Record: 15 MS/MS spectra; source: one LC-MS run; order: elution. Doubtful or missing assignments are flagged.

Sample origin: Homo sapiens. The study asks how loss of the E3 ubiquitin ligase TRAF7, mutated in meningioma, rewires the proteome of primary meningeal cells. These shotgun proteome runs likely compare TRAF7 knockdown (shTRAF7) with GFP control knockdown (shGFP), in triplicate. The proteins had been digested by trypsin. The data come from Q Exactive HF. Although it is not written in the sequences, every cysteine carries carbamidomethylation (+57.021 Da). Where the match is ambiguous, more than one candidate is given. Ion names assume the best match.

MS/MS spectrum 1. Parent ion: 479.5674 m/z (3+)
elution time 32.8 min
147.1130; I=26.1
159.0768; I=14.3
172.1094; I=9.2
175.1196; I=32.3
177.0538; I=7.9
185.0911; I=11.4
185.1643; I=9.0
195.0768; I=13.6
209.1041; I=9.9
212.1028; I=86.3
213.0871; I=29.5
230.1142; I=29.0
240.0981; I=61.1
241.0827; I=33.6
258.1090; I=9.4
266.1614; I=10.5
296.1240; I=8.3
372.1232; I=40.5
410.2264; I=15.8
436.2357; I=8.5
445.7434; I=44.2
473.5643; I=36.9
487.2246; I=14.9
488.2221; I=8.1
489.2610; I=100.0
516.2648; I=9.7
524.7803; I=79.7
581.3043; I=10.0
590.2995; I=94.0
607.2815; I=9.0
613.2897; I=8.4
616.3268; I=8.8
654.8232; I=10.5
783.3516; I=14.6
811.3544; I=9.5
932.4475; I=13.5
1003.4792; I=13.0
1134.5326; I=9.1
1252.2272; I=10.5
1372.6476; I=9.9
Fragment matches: nothing assigned
Call: unassigned

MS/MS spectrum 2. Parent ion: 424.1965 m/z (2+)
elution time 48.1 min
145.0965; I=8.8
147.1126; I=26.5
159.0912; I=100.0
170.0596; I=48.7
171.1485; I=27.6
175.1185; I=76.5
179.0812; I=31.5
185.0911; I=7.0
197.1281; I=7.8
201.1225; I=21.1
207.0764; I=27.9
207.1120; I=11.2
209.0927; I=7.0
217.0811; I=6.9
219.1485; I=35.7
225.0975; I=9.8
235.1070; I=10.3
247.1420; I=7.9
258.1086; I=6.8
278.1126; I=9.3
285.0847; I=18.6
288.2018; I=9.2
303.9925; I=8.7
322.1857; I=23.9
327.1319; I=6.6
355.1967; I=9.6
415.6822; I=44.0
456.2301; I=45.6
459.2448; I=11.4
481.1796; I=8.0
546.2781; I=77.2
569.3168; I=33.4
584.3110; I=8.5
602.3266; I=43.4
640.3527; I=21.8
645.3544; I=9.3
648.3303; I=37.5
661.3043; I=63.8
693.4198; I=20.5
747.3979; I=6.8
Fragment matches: nothing assigned
Call: unknown

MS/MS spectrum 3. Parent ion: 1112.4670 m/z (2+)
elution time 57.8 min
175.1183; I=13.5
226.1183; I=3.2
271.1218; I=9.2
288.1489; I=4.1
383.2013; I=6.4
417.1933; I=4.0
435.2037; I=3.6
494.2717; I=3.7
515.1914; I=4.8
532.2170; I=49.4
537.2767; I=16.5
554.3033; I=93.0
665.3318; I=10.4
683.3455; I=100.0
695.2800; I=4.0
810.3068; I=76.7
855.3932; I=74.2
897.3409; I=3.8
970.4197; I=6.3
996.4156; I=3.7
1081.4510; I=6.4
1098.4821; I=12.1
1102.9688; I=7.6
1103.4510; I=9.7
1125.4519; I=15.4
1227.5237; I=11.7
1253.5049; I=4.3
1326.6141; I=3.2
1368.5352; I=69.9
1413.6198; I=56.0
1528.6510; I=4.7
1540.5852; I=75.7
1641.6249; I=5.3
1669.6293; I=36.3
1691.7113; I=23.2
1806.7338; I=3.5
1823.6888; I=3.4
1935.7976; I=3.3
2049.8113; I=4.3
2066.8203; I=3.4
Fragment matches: nothing assigned
Call: no reliable match

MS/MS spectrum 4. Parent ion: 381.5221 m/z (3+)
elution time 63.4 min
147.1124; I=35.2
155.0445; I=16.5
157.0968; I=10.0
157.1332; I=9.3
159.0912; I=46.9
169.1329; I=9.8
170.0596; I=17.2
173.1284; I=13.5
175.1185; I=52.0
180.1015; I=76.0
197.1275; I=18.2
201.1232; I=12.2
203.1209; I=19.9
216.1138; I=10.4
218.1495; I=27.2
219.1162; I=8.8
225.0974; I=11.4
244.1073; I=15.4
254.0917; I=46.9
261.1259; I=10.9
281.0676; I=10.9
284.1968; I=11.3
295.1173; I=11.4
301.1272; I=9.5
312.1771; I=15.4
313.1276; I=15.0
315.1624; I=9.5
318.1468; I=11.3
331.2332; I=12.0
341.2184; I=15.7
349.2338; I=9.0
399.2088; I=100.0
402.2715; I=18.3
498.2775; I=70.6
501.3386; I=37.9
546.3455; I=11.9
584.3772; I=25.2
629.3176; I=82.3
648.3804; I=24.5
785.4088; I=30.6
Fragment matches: nothing assigned
Call: unassigned

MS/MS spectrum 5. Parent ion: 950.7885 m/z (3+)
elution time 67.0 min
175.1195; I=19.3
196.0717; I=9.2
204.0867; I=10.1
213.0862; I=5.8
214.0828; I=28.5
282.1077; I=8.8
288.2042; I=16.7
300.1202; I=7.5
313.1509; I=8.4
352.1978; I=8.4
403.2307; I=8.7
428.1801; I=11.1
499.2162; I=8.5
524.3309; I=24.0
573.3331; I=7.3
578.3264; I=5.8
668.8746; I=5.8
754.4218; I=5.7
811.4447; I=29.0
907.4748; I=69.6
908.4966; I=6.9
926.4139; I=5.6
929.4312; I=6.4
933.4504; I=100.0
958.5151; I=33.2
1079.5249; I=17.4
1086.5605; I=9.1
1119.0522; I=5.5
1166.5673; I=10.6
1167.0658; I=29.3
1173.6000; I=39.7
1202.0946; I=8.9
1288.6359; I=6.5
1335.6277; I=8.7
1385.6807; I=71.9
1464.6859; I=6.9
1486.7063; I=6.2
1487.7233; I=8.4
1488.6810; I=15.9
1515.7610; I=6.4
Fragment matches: nothing assigned
Call: no peptide assigned

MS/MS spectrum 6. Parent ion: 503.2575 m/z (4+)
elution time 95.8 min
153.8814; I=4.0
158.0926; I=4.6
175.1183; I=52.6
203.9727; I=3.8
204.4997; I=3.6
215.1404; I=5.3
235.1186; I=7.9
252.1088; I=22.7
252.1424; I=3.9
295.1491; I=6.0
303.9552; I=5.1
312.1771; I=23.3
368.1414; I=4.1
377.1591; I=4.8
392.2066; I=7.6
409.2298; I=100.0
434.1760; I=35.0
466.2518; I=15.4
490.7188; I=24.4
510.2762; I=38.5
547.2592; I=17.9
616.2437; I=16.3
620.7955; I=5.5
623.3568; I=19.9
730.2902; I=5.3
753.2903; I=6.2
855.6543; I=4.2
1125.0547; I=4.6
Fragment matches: nothing assigned
Call: not identified

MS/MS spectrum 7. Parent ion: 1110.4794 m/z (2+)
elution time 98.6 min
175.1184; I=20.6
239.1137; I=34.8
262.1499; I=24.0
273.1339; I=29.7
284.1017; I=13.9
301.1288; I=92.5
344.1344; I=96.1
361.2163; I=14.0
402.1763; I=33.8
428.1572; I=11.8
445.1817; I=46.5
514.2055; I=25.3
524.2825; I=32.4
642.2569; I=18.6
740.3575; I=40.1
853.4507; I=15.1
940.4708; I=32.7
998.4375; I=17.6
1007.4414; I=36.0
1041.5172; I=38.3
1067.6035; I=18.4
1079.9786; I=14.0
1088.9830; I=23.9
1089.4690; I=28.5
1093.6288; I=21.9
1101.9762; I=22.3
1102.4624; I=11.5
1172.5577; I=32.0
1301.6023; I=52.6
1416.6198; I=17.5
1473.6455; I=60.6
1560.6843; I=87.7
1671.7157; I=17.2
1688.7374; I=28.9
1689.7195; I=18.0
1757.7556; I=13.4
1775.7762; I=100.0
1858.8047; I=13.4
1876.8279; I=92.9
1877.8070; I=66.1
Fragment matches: nothing assigned
Call: no confident match

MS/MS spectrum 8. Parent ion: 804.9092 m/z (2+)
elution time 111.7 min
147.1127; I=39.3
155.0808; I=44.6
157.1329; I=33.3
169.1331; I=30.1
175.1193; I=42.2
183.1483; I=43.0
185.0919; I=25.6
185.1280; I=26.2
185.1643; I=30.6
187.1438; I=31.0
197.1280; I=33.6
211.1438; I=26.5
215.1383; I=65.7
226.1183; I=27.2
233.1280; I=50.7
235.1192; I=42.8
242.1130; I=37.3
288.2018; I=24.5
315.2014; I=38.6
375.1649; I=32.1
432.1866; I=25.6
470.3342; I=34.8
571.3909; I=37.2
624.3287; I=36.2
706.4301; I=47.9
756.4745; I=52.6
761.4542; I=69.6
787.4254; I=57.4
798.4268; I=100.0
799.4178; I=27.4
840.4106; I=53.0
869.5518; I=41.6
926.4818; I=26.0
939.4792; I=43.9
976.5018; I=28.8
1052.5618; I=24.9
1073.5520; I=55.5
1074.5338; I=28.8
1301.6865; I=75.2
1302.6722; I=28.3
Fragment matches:
175.12	y_1 +R
798.43	y_7
926.48	y_8 +Q
1073.55	y_9 +F
Call: YSVSVFQPPFQPGR (70%)

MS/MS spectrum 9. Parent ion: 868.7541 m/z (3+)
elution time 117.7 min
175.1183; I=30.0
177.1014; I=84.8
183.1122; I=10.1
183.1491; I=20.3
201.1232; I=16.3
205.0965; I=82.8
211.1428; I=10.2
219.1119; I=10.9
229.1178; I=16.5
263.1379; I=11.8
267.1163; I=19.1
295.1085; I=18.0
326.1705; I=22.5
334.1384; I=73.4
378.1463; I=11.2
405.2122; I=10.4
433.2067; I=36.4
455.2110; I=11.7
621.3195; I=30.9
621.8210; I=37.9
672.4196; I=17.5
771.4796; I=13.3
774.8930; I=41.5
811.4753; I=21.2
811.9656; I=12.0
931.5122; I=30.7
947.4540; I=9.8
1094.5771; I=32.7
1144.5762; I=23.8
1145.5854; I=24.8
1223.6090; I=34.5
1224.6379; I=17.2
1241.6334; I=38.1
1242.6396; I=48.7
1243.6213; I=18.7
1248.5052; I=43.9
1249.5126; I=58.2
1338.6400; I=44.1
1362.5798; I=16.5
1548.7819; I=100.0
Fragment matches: nothing assigned
Call: no confident match

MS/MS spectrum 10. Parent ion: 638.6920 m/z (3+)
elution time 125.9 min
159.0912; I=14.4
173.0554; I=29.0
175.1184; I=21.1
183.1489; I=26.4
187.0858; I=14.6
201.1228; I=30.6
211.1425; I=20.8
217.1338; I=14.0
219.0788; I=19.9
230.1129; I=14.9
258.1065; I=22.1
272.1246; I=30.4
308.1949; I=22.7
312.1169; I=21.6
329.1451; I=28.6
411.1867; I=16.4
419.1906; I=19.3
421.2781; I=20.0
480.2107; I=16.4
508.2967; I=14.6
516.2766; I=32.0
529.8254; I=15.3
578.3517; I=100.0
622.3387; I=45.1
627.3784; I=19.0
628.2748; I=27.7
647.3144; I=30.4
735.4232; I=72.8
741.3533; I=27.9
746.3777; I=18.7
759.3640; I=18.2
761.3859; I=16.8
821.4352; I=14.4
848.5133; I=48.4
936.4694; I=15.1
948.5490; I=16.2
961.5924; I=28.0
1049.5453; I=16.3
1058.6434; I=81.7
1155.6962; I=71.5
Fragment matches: nothing assigned
Call: no confident match

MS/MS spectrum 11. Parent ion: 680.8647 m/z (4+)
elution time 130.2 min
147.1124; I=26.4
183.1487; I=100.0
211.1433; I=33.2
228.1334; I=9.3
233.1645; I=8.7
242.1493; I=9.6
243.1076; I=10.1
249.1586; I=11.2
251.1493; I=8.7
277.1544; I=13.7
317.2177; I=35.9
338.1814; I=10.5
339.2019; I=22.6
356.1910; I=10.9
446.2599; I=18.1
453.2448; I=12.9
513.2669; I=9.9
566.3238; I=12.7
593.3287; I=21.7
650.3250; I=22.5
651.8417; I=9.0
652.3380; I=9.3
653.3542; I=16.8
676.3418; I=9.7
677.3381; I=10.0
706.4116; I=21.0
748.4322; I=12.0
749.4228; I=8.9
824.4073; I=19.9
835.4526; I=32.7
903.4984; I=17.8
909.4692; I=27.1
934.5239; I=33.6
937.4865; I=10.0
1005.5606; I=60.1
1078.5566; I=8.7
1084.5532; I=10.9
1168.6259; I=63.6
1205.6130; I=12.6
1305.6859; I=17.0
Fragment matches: nothing assigned
Call: unassigned

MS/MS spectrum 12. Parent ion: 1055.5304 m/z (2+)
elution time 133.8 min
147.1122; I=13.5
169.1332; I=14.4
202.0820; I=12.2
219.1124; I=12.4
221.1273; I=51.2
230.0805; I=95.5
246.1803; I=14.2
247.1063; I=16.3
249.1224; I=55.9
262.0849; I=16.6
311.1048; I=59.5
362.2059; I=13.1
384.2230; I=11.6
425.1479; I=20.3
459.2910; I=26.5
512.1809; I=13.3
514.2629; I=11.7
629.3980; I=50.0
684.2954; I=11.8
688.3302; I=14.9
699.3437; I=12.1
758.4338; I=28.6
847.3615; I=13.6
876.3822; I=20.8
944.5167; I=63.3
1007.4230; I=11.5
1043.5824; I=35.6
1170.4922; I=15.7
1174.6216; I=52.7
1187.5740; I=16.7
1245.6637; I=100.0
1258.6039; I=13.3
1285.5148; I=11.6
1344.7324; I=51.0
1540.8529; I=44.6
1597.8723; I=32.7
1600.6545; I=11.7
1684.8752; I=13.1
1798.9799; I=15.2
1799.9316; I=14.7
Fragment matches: nothing assigned
Call: no peptide assigned

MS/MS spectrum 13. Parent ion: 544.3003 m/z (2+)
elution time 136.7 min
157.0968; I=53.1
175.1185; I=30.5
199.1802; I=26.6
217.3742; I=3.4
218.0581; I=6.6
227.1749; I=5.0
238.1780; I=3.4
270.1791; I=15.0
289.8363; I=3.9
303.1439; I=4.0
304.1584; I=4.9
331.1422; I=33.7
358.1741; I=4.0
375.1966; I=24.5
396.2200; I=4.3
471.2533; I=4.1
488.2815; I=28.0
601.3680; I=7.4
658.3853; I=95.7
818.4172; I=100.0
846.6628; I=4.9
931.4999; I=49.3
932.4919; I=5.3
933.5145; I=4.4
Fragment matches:
175.12	y_1 +R
304.16	y_2 +E
375.20	y_3 +A
818.42	y_7
931.50	y_8 +I
358.17	y_3-NH3
Call: RISERAAER (75%)

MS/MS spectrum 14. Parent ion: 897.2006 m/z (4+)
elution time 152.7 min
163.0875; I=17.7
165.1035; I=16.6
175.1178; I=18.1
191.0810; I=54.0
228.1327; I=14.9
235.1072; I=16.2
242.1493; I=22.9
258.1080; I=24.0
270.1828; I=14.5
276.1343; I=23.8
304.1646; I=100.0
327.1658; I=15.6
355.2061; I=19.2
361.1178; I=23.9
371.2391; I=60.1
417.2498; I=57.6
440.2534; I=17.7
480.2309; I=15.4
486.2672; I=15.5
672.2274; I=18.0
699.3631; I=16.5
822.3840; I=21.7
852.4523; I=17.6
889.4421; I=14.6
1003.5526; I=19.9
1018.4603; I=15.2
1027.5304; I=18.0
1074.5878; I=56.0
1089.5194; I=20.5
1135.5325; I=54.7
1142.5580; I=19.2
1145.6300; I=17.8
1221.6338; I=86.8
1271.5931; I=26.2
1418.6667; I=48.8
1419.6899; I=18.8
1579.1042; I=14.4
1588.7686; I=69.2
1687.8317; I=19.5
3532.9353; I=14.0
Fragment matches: nothing assigned
Call: unknown

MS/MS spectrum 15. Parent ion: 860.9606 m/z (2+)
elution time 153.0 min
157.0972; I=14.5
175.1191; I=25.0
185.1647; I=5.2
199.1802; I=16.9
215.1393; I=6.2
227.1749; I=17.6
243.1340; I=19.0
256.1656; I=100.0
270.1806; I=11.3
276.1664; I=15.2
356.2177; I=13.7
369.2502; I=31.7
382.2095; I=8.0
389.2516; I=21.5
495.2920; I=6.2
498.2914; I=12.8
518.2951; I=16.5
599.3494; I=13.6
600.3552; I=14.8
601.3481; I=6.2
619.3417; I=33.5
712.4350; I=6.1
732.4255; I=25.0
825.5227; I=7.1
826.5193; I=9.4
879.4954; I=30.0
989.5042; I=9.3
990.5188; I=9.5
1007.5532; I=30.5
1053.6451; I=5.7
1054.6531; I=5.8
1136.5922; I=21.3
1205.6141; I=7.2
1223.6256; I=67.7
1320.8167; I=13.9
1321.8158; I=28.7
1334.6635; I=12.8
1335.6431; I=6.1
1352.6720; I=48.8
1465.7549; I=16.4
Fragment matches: nothing assigned
Call: none found